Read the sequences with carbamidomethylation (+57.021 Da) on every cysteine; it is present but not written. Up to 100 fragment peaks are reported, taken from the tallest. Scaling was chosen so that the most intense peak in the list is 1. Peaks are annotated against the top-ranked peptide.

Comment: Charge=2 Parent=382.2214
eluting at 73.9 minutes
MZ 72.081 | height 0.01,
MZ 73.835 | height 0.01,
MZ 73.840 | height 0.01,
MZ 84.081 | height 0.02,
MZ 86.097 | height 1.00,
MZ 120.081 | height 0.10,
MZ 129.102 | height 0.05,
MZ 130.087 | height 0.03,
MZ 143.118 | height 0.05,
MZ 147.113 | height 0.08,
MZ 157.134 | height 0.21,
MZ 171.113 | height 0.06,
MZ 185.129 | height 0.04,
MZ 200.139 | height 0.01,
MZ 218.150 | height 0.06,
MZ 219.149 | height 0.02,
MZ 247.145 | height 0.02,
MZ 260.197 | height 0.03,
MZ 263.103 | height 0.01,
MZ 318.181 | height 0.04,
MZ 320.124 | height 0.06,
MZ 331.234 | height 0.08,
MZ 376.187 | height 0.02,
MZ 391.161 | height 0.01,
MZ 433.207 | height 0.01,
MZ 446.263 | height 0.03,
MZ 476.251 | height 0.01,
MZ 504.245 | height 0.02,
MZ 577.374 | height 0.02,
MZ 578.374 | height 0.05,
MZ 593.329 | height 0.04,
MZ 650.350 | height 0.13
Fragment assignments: y1 147.113, y2 218.150, y3 331.234, y4 446.263, y5 593.329, y6 650.350, b2 171.113, b3 318.181, b4 433.207, y1-H2O 129.102, y1-NH3 130.087, y2-H2O 200.139, a2 143.118, internal-LA-CO 157.134, internal-LA 185.129, internal-FD 263.103, internal-GFD 320.124, internal-FDL 376.187, immonium K-NH3 84.081, immonium L/I 86.097, immonium F 120.081
Leading candidate: LGFDLAK, probability 99%
Elemental formula: C36H58N8O10; Theoretical neutral mass: 762.4276 Da; Intensity explained: 91%; Bonds covered: 6 of 6; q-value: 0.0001; Source protein: ribose-phosphate diphosphokinase (NEMVEDRAFT_v1g180130, A7RNC7); Organism: Nematostella vectensis; Stretches of unproven order: none

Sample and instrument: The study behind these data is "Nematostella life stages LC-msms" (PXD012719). This one is from Nematostella vectensis. The digesting enzyme was trypsin. Instrument and fragmentation method: Q Exactive, HCD.